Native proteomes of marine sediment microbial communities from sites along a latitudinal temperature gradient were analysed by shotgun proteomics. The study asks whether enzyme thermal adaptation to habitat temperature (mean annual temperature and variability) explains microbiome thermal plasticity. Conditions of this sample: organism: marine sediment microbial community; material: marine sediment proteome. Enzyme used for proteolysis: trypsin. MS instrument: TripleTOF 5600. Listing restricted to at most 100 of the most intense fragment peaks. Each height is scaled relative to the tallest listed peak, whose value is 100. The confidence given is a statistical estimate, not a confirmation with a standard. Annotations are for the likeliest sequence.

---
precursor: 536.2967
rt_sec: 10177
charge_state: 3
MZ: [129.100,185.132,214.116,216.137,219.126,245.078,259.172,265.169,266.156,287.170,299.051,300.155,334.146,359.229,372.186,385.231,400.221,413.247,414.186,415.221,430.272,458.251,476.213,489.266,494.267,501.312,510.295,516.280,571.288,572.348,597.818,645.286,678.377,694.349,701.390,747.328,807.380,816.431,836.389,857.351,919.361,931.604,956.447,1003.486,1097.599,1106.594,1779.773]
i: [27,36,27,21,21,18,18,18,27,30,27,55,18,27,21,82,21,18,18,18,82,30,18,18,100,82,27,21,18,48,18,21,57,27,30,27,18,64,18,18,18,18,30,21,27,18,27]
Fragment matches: 430.272 = y4, 501.312 = y5 +A, 572.348 = y6 +A, 701.390 = y7 +E, 816.431 = y8 +D, 1097.599 = y11 +PAL, 597.818 = y12^2 +P, 300.155 = b3 +ALD, 413.247 = b4 +L, 510.295 = b5 +P, 678.377 = b7 +PA, 1106.594 = b11, 214.116 = int. AAA
Sequence: ALDLPPALDEAAALAR
Confidence in the match: 99%
Mods: none
Elemental formula: C71H119N19O23
Theoretical neutral mass: 1605.8726 Da
Explained intensity: 38%
Bond coverage: 9 of 15
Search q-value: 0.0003
Observed mass: 1605.868 Da
Order not fixed by the main ion series: A1-D3, P6-A7, A13-R16